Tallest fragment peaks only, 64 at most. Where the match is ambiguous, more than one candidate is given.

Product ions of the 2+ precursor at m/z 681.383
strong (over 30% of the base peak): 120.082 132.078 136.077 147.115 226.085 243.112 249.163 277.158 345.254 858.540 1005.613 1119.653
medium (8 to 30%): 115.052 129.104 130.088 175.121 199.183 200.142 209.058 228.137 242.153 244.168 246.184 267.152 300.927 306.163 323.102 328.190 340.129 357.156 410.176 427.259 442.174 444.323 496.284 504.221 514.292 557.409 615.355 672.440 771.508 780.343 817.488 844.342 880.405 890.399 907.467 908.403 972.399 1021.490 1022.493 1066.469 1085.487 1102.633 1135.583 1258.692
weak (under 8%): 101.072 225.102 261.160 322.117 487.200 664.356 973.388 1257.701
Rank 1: NQNFSVDLVVVK (very high, 99%)
Chemical formula: C61H100N16O19
Calculated mass: 1360.7351 Da
Cleavages seen: 10 of 11
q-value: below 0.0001
Protein match: DUF2969 family protein (KII88_08630, A0AB35G181)
Observed mass: 1360.751 Da
Order taken from the database: N1-Q2
Explained peaks:
- b2, 243.112
- b2-NH3, 226.085
- y8, 858.540
- y10, 1119.653
- immonium F, 120.082
- y1, 147.115
- y3, 345.254
- y9, 1005.613
- y6, 672.440
- y2, 246.184
- b3, 357.156
- y7, 771.508
- y1-H2O, 129.104
- b3-NH3, 340.129
- y5, 557.409
- y4, 444.323
- y1-NH3, 130.088
- internal-VDL, 328.190
- internal-VDLV, 427.259
- y10-NH3, 1102.633
- y11-H2O 2+, 615.355
- b2-H2O, 225.102
- immonium Q, 101.072
- b4-NH3, 487.200

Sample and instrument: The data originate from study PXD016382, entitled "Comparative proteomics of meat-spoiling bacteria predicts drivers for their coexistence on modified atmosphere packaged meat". Recorded for this sample: material: bacterial cells; medium: meat simulation medium; time: exponential growth phase. The peptides result from digestion with trypsin. Spectra were recorded on Q Exactive HF-X using HCD fragmentation.